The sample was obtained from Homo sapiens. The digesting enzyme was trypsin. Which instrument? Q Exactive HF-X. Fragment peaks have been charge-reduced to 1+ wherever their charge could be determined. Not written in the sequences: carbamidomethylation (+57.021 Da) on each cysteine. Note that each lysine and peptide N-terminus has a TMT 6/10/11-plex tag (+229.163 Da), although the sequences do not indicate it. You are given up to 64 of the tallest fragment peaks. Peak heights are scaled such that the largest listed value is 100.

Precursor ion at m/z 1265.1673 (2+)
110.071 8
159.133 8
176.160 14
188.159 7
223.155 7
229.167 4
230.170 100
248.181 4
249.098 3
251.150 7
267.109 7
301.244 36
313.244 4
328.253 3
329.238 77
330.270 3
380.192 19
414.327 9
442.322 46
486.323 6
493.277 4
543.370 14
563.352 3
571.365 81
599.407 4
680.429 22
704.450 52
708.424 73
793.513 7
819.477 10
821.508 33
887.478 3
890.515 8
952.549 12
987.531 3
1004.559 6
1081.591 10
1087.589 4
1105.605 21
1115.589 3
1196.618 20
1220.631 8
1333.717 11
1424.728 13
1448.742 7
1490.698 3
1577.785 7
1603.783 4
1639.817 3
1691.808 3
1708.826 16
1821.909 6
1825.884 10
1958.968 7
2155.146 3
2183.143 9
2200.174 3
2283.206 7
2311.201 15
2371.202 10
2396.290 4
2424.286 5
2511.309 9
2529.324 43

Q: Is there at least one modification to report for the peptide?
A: No reportable modification.

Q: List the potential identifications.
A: VIEHIMEDLDTNADKQLS
Match probability: 99%

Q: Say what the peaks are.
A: 110.071: imm. H, 223.155: int(HI-CO), 230.170: tag ion, 249.098: int(EH-H2O), 251.150: int(HI), 267.109: int(EH), 301.244: a1, 329.238: b1, 380.192: int(IEH), 414.327: a2, 442.322: b2, 486.323: int(KQ), 493.277: int(IEHI), 543.370: a3, 571.365: b3, 599.407: int(KQL), 680.429: a4, 704.450: y4, 708.424: b4, 793.513: a5, 819.477: y5, 821.508: b5, 890.515: y6, 952.549: b6, 987.531: y7-NH3, 1004.559: y7, 1081.591: b7, 1087.589: y8-H2O, 1105.605: y8, 1196.618: b8, 1220.631: y9, 1333.717: y10, 1424.728: b10, 1448.742: y11, 1577.785: y12, 1639.817: b12, 1691.808: y13-NH3, 1708.826: y13, 1821.909: y14, 1825.884: b14, 1958.968: y15, 2155.146: a15, 2183.143: b15, 2283.206: a16, 2311.201: b16, 2396.290: a17, 2424.286: b17, 2529.324: precursor